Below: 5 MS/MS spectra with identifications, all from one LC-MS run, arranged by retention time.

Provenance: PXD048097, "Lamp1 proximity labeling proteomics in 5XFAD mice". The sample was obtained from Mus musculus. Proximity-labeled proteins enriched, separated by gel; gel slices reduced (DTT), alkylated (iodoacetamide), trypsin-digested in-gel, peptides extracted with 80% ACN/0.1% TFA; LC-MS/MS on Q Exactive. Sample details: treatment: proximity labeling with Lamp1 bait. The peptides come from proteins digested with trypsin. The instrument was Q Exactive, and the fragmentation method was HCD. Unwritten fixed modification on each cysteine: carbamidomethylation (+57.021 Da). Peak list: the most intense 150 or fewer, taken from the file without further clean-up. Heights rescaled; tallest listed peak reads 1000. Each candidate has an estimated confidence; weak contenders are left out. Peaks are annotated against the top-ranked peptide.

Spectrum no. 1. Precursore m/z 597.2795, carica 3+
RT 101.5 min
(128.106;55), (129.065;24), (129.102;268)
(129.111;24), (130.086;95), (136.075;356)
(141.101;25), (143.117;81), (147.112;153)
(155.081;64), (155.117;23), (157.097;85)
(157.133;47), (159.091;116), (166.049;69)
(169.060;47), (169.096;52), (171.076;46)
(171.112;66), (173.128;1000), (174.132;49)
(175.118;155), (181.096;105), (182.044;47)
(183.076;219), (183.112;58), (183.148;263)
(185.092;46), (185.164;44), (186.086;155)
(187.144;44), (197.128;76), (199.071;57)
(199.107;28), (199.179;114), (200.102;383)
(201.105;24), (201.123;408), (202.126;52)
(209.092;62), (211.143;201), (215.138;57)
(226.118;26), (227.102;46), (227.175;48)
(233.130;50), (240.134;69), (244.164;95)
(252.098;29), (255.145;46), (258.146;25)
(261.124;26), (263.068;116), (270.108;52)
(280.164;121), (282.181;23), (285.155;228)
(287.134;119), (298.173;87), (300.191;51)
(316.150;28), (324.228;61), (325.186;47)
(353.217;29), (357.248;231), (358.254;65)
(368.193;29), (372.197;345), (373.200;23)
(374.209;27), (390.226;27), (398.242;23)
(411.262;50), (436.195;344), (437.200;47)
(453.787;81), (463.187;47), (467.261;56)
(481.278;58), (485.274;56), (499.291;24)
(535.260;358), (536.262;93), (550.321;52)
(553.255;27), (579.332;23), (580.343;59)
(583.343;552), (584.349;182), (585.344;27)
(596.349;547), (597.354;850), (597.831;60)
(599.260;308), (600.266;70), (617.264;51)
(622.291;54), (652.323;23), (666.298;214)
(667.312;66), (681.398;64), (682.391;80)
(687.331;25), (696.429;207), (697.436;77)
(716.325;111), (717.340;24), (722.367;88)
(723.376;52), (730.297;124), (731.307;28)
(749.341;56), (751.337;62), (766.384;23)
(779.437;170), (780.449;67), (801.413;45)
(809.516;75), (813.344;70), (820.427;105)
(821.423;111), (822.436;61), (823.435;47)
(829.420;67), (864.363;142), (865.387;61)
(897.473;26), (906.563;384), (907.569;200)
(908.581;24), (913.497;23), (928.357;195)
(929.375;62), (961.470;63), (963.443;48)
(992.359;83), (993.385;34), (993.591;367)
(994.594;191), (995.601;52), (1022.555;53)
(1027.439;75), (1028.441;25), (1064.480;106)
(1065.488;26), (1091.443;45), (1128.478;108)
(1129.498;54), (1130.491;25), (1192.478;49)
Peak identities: 175.118 = y1 +R; 436.195 = y4 +GGM[Oxidation]; 599.260 = y5 +Y; 730.297 = y6 +M; 992.359 = y8 +DM[Oxidation]; 1192.478 = y10 +TV; 201.123 = b2 +TV; 300.191 = b3 +V; 485.274 = b5 +GQ; 913.497 = b9; 372.197 = y4-CH4SO; 535.260 = y5-CH4SO; 666.298 = y6-CH4SO; 928.357 = y8-CH4SO; 1128.478 = y10-CH4SO; 183.112 = b2-H2O; 282.181 = b3-H2O; 467.261 = b5-H2O; 580.343 = b6-H2O; 681.398 = b7-H2O; 173.128 = a2; 285.155 = int VGQ; 316.150 = int TVD; 463.187 = int TVDM[Oxidation]; 136.075 = immonium Y; 174.132 = a2 13C; 202.126 = b2 13C; 373.200 = y4-CH4SO 13C; 437.200 = y4 13C; 536.262 = y5-CH4SO 13C; 600.266 = y5 13C
Best hit: TVVGQITVDM[Oxidation]MYGGM[Oxidation]R [almost certain, 98%]
Cleavages seen: 10 of 15
Probably co-isolated: AQSPLLPEPLK, charge 2, m/z 596.85; its peaks: 147.112 = y1; 200.102 = b2; 287.134 = b3; 357.248 = y3; 583.343 = y5; 696.429 = y6; 809.516 = y7; 906.563 = y8; 993.591 = y9

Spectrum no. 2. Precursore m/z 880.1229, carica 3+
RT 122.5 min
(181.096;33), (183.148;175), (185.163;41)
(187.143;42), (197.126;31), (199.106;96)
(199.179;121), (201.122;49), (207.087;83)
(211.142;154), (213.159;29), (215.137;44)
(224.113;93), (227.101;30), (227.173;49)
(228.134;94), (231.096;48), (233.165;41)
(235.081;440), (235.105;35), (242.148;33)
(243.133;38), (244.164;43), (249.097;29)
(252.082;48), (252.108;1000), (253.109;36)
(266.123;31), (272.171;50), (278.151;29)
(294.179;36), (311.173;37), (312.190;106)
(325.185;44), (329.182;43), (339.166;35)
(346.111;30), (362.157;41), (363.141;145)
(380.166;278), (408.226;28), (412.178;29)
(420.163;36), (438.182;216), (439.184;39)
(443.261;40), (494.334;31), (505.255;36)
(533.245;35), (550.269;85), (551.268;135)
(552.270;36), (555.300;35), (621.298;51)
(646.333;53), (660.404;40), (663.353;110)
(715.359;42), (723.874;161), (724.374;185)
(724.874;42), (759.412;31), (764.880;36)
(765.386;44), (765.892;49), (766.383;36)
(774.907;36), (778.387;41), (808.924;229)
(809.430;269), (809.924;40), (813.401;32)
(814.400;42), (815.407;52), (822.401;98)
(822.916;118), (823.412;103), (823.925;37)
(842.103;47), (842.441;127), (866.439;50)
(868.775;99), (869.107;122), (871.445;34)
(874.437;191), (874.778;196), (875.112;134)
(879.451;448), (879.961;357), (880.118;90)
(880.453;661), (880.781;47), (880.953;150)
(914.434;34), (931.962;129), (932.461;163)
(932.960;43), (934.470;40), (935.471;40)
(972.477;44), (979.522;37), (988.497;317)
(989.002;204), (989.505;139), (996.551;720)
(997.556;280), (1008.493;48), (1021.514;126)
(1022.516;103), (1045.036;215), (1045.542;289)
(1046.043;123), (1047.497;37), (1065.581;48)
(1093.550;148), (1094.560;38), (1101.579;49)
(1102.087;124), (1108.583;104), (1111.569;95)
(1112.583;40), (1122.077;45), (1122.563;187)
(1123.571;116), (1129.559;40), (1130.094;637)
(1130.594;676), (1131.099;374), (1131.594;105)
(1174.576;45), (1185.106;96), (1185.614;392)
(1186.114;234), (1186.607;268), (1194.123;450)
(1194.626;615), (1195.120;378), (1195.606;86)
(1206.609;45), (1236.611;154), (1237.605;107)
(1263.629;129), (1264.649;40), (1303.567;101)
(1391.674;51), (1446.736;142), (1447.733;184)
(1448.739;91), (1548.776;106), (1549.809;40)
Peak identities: 660.404 = y6; 996.551 = y9 +AHQ; 1111.569 = y10 +D; 808.924 = y14 2+; 866.439 = y15 2+ +D; 931.962 = y16 2+ +M; 988.497 = y17 2+ +L; 1045.036 = y18 2+ +L; 1101.579 = y19 2+ +L; 1130.094 = y20 2+ +G; 1194.123 = y21 2+ +Q; 842.103 = y22 3+ +H; 252.108 = b2 +NH; 380.166 = b3 +Q; 550.269 = b5 +GL; 663.353 = b6 +L; 443.261 = y4-NH3; 979.522 = y9-NH3; 1185.106 = y21-H2O 2+; 1185.614 = y21-NH3 2+; 235.081 = b2-NH3; 362.157 = b3-H2O; 363.141 = b3-NH3; 420.163 = b4-NH3; 533.245 = b5-NH3; 646.333 = b6-NH3; 759.412 = b7-NH3; 224.113 = a2; 874.437 = parent-NH3 3+; 880.118 = parent 3+; 199.179 = int LL-CO; 201.122 = int SL; 227.173 = int LL; 266.123 = int HQ; 329.182 = int QSL; 253.109 = b2 13C; 809.430 = y14 2+ 13C; 809.924 = y14 2+ 13C2; 842.441 = y22 3+ 13C; 874.778 = parent-NH3 3+ 13C; 875.112 = parent-NH3 3+ 13C2; 932.461 = y16 2+ 13C; 932.960 = y16 2+ 13C2; 989.002 = y17 2+ 13C; 989.505 = y17 2+ 13C2; 997.556 = y9 13C; 1045.542 = y18 2+ 13C; 1046.043 = y18 2+ 13C2; 1102.087 = y19 2+ 13C; 1130.594 = y20 2+ 13C; 1131.099 = y20 2+ 13C2; 1131.594 = y20 2+ 13C3; 1186.114 = y21-NH3 2+ 13C; 1186.607 = y21-NH3 2+ 13C2; 1194.626 = y21 2+ 13C; 1195.120 = y21 2+ 13C2
Best hit: NHQGLLLMDTTFRDAHQSLLATR [almost certain, 99%]
Cleavages seen: 12 of 22

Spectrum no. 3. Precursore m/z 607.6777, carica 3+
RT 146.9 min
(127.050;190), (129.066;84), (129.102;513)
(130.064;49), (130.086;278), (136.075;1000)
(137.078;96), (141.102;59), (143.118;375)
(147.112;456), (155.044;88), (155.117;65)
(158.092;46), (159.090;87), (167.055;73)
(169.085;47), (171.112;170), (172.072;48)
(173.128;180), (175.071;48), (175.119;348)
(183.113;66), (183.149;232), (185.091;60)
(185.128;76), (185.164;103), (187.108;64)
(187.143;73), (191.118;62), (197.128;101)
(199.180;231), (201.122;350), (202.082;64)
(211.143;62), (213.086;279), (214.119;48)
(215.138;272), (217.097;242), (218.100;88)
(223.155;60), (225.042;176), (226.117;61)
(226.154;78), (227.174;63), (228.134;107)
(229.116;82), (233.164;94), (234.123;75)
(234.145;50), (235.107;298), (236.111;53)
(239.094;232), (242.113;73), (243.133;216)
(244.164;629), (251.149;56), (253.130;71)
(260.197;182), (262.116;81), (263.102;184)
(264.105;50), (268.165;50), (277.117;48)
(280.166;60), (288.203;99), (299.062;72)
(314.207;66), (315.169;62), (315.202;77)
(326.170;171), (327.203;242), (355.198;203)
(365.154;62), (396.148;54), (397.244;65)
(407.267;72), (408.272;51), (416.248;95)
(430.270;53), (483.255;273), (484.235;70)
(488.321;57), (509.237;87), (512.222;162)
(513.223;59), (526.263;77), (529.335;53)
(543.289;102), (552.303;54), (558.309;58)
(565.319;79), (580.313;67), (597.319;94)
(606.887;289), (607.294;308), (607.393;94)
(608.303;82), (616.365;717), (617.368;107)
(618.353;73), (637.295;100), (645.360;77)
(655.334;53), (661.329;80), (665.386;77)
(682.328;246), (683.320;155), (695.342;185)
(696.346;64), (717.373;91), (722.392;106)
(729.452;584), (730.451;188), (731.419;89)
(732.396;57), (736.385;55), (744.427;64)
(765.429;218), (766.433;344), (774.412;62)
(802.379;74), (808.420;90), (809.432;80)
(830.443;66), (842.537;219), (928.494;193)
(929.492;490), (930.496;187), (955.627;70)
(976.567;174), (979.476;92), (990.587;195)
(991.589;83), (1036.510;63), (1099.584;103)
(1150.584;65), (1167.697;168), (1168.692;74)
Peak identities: 147.112 = y1 +K; 244.164 = y2 +P; 315.202 = y3 +A; 416.248 = y4 +T; 529.335 = y5 +L; 616.365 = y6 +S; 729.452 = y7 +I; 842.537 = y8 +L; 955.627 = y9 +L; 1167.697 = y11 +PD; 172.072 = b2 +GN; 526.263 = b6; 979.476 = b10; 129.102 = y1-H2O; 130.086 = y1-NH3; 226.154 = y2-H2O; 155.044 = b2-NH3; 396.148 = b5-NH3; 509.237 = b6-NH3; 637.295 = b7-NH3; 242.113 = int PSG; 314.207 = int LIS; 326.170 = int PDL; 355.198 = int PSGI; 483.255 = int PSGIQ; 617.368 = y6 13C; 730.451 = y7 13C; 1168.692 = y11 13C
Best hit: GNPSGIQPDLLISLTAPK [almost certain, 99%]
Cleavages seen: 12 of 17

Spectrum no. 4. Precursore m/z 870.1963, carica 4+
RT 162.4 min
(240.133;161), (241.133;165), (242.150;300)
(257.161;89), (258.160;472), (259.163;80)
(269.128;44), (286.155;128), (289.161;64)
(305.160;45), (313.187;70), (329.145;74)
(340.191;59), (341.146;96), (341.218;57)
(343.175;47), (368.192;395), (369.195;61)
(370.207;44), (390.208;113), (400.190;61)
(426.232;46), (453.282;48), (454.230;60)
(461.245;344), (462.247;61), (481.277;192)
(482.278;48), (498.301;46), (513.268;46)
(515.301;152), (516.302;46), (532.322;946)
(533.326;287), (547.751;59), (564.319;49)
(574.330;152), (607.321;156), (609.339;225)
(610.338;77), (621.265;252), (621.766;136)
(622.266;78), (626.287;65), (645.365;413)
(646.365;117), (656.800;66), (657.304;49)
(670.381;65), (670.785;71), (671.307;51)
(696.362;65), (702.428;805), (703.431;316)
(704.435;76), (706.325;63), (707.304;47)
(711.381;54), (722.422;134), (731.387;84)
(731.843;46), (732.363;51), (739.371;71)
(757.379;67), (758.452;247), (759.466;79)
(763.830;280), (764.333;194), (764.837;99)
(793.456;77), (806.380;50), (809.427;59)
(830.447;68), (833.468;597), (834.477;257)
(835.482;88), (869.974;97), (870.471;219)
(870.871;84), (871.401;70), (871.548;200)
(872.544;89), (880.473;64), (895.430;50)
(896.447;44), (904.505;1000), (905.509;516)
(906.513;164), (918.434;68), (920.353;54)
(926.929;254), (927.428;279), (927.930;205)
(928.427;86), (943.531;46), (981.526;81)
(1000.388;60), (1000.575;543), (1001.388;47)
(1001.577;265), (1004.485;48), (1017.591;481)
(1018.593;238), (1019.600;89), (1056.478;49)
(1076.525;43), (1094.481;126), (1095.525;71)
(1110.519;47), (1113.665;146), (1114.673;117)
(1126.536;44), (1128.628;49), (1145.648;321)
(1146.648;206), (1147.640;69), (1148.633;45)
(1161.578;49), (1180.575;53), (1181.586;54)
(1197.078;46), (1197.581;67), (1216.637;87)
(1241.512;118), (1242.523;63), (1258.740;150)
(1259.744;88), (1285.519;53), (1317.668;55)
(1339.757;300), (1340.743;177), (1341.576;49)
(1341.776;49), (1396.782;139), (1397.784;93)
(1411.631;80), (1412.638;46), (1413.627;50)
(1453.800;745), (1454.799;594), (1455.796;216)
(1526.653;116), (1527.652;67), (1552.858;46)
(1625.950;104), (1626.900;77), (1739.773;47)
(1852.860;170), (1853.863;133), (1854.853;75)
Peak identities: 532.322 = y4; 702.428 = y6 +GI; 833.468 = y7 +M; 904.505 = y8 +A; 1017.591 = y9 +I; 1145.648 = y10 +Q; 1258.740 = y11 +L; 242.150 = b2 +LQ; 341.218 = b3 +V; 607.321 = b5 +EH; 1094.481 = b9; 547.751 = b9 2+; 1241.512 = b10 +M[Oxidation]; 621.265 = b10 2+; 1411.631 = b12 +VA; 706.325 = b12 2+; 1526.653 = b13 +D; 763.830 = b13 2+; 1739.773 = b15 +VN; 1852.860 = b16 +L; 926.929 = b16 2+; 1110.519 = b20 2+; 305.160 = y2-NH3; 515.301 = y4-NH3; 1000.575 = y9-NH3; 1128.628 = y10-NH3; 240.133 = int PAA; 313.187 = int AQL; 329.145 = int DVN; 368.192 = int PAAQ; 370.207 = int QLQ; 481.277 = int PAAQL; 369.195 = int PAAQ 13C; 482.278 = int PAAQL 13C; 516.302 = y4-NH3 13C; 533.326 = y4 13C; 621.766 = b10 2+ 13C; 622.266 = b10 2+ 13C2; 703.431 = y6 13C; 704.435 = y6 13C2; 764.333 = b13 2+ 13C; 764.837 = b13 2+ 13C2; 834.477 = y7 13C; 835.482 = y7 13C2; 905.509 = y8 13C; 906.513 = y8 13C2; 927.428 = b16 2+ 13C; 927.930 = b16 2+ 13C2; 928.427 = b16 2+ 13C3; 1001.577 = y9-NH3 13C; 1018.593 = y9 13C; 1019.600 = y9 13C2; 1146.648 = y10 13C; 1242.523 = b10 13C; 1259.744 = y11 13C; 1412.638 = b12 13C; 1527.652 = b13 13C; 1853.863 = b16 13C; 1854.853 = b16 13C2
Best hit: LQVEHPCTEM[Oxidation]VADVNLPAAQLQIAMGIPLFR [almost certain, 99%]
Cleavages seen: 16 of 30
Probably co-isolated: WVGGPEIELIAIATGGR, charge 2, m/z 869.98; its peaks: 286.155 = b2; 289.161 = y3; 343.175 = b3; 390.208 = y4; 461.245 = y5; 574.330 = y6; 645.365 = y7; 739.371 = b7; 758.452 = y8; 1113.665 = y11; 1339.757 = y13; 1396.782 = y14; 1453.800 = y15; 1552.858 = y16

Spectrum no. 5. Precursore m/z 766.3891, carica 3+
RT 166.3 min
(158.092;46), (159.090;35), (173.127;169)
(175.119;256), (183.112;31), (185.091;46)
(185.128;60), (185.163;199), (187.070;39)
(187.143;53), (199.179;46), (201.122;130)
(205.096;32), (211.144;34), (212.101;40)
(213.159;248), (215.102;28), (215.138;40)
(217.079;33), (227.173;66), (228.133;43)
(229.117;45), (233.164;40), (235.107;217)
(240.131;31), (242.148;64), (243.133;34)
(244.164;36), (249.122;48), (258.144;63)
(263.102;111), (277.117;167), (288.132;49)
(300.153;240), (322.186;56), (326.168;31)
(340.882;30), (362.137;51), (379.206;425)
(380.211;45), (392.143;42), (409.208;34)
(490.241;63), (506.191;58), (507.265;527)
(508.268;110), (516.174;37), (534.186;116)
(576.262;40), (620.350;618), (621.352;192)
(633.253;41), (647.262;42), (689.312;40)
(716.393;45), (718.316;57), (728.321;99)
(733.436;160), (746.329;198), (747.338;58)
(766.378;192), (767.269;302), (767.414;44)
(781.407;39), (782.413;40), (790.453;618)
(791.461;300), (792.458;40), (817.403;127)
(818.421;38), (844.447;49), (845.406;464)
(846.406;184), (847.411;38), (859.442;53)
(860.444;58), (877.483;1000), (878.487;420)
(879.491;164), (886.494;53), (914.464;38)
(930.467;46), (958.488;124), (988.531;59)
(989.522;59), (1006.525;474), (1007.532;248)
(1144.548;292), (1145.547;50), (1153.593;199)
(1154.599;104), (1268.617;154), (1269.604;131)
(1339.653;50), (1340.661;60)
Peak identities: 175.119 = y1 +R; 322.186 = y2 +F; 379.206 = y3 +G; 507.265 = y4 +Q; 620.350 = y5 +L; 733.436 = y6 +L; 790.453 = y7 +G; 877.483 = y8 +S; 1006.525 = y9 +E; 1153.593 = y10 +F; 1268.617 = y11 +D; 1339.653 = y12 +A; 213.159 = b2 +VL; 689.312 = b6; 746.329 = b7 +G; 845.406 = b8 +V; 958.488 = b9 +L; 1144.548 = b11 +AD; 158.092 = y1-NH3; 490.241 = y4-NH3; 728.321 = b7-H2O; 781.407 = b8-CH4SO; 185.163 = a2; 817.403 = a8; 766.378 = parent 3+; 185.128 = int LA; 187.070 = int AD; 199.179 = int LL-CO; 205.096 = int GF; 215.102 = int VD; 217.079 = int ES; 227.173 = int LL; 235.107 = int DF-CO; 240.131 = int SGL-H2O; 242.148 = int LQ; 249.122 = int FE-CO; 258.144 = int SGL; 263.102 = int DF; 277.117 = int FE; 300.153 = int LAD; 362.137 = int VDM[Oxidation]; 392.143 = int DFE; 380.211 = y3 13C; 508.268 = y4 13C; 621.352 = y5 13C; 747.338 = b7 13C; 791.461 = y7 13C; 792.458 = y7 13C2; 846.406 = b8 13C; 847.411 = b8 13C2; 878.487 = y8 13C; 879.491 = y8 13C2; 1007.532 = y9 13C; 1145.547 = b11 13C; 1154.599 = y10 13C; 1340.661 = y12 13C
Best hit: VLVDM[Oxidation]DGVLADFESGLLQGFR [almost certain, 99%]
Cleavages seen: 16 of 20